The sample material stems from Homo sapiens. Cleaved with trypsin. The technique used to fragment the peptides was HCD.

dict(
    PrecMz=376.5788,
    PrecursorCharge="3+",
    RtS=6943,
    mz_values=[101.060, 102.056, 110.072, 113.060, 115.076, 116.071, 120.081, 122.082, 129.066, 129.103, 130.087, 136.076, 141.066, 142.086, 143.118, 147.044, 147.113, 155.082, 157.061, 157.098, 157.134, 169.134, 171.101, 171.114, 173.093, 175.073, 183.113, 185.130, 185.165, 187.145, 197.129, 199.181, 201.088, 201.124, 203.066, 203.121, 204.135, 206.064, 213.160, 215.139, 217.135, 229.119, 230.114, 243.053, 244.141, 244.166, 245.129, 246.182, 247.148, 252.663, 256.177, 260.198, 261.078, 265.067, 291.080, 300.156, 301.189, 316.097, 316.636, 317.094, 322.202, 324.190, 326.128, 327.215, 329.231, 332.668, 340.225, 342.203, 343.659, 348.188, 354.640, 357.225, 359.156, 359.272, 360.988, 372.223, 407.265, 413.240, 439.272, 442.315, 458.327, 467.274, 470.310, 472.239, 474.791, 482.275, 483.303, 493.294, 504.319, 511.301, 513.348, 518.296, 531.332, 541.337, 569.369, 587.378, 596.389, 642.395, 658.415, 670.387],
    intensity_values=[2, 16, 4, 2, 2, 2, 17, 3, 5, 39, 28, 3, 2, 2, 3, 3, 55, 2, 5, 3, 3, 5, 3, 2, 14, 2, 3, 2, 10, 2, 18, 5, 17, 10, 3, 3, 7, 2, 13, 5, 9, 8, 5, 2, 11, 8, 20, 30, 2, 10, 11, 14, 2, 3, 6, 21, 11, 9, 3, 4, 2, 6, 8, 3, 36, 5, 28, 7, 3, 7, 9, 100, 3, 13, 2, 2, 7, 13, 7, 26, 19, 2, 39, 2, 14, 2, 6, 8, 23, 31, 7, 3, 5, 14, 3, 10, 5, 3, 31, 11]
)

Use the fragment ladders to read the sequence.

In neutral form, the 3+ precursor at m/z 376.5788 has a mass of 1126.715 Da.

y ladder from the C-terminus, baseline water + proton = 19.018:
y1 147.113: +128.095 = K
y2 246.182: +99.069 = V
y3 359.272: +113.090 = L/I
y5 587.378: +228.106 = a mass that would fit D + L/I, or E + V, or M + P
y6 658.415: +71.037 = A
MH+ minus the last y ion: 469.31 = residues left unassigned

b ions, from the N-terminus, starting at a proton (1.007):
b2 244.141: +243.134 = a mass that would fit D + K, or R + S
b3 357.225: +113.084 = L/I
b4 470.310: +113.085 = L/I
b6 670.387: +200.077 = a mass that would fit A + E

From b 670.387, y 587.378 and the neutral mass: 129.04 = E
From b 670.387, y 359.272 and the neutral mass: 99.07 = V

The steps fix (243.134 Da)LLAEVLVK, where a mass stands for residues that they leave open. L is written for L/I.

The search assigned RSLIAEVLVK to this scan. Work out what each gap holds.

RS accounts for the 243.134 gap (calc. 243.133).
The peptide's calculated mass is 1126.707 Da.

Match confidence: high, 99%
Labelled peaks:
- 102.056: immonium E
- 129.103: y1-H2O
- 130.087: y1-NH3
- 147.113: y1
- 244.141: b2
- 246.182: y2
- 300.156: internal AEV
- 324.190: internal EVL-H2O
- 329.231: a3
- 342.203: internal EVL
- 357.225: b3
- 359.272: y3
- 413.240: internal IAEV
- 442.315: a4
- 470.310: b4
- 569.369: y5-H2O
- 587.378: y5
- 642.395: a6
- 658.415: y6
- 670.387: b6